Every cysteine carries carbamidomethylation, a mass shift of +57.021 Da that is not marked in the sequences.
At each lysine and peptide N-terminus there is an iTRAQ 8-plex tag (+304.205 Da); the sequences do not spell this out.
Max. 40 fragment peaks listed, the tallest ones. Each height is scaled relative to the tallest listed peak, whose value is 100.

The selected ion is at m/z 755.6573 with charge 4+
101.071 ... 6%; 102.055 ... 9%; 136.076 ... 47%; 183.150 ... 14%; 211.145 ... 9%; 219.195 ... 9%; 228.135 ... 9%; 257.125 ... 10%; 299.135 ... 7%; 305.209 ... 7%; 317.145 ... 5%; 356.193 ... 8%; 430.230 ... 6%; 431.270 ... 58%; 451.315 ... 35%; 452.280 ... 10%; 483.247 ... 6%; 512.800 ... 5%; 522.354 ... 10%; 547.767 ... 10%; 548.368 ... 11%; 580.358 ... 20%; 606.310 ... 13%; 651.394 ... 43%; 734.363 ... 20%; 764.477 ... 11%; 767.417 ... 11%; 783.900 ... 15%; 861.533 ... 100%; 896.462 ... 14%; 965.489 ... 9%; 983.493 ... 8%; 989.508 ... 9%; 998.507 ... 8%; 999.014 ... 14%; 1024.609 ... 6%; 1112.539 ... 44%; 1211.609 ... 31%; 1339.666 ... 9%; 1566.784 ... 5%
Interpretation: FTVDESEVQQVLTNTYPIAEK
Certainty: 99%
Mods: only the fixed ones
Theoretical neutral mass: 3018.6011 Da
Mass error: -0.3 ppm
Explained intensity: 82%
Bonds covered: 14 of 20
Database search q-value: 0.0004
Organism: Phaeodactylum tricornutum
Neutral mass: 3018.600 Da
Peaks accounted for: 101.071 is Imm-Q; 102.055 is Imm-E; 136.076 is Imm-Y; 183.150 is internal PI-CO; 211.145 is internal PI; 228.135 is internal VQ; 257.125 is internal QQ; 299.135 is internal TNT-H2O; 305.209 is tag ion; 317.145 is internal TNT; 356.193 is internal VQQ; 430.230 is internal LTNT; 431.270 is y5++; 451.315 is y1; 452.280 is b1; 512.800 is y6++; 580.358 is y2; 651.394 is y3; 764.477 is y4; 767.417 is b4; 861.533 is y5; 896.462 is b5; 965.489 is b6-H2O; 983.493 is b6; 1024.609 is y6; 1112.539 is b7; 1211.609 is b8; 1339.666 is b9; 1566.784 is b11

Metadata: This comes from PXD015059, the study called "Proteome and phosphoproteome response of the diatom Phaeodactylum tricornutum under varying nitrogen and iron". The sample comes from Phaeodactylum tricornutum. The sample: material: cells. Cleavage enzyme: trypsin. Instrument = LTQ Orbitrap Velos.